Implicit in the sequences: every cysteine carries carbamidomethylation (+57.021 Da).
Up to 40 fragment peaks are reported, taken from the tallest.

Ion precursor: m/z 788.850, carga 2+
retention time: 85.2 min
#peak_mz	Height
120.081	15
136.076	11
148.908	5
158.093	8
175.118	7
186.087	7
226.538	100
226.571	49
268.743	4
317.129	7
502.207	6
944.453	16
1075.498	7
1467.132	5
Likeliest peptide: NAMNAMPFSDGFFK, 90%
Mods: none | Molecular formula: C71H101N17O20S2 | Theoretical neutral mass: 1575.6850 Da | From protein: Cytochrome P450 (FOMPIDRAFT_1038997, S8DM97) | Measured neutral mass: 1575.685 Da
Fragment ions:
mz,ion
944.453,y8
120.081,F immonium
158.093,a2
317.129,b3
186.087,b2
1075.498,y9
502.207,b5

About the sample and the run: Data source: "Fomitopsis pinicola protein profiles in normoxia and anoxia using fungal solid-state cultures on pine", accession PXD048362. Species of origin: Fomitopsis pinicola. Enzyme: trypsin. Instrument: Orbitrap Exploris 480.